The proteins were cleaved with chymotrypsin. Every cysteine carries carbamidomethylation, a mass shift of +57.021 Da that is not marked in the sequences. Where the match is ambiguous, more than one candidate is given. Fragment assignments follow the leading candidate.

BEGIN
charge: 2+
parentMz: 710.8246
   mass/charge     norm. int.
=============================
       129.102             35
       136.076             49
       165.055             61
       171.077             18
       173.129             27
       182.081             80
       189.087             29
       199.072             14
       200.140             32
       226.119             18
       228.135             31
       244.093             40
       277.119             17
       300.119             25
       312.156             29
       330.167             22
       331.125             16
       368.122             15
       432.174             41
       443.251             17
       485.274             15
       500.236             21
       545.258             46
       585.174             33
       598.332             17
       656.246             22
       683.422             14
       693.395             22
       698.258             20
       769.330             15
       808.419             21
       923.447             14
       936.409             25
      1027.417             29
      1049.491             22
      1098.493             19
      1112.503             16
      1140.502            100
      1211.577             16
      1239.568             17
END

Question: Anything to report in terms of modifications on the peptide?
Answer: Negative.

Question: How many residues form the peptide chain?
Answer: It contains 12 residues.

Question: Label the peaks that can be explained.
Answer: y1 +Y at 182.081; b3 +ISE at 330.167; b4 +I at 443.251; b6 +LH at 693.395; b7 +D at 808.419; b8 +D at 923.447; b10 +CG at 1140.502; b11 +V at 1239.568; b3-H2O at 312.156; a2 at 173.129; a10 at 1112.503; a11 at 1211.577; internal-HDD at 368.122; immonium Y at 136.076

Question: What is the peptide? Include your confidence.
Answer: ISEILHDDCGVY
Certainty: 99%
Close rivals: nothing close

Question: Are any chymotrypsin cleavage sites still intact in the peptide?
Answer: It contains 1, located after L5.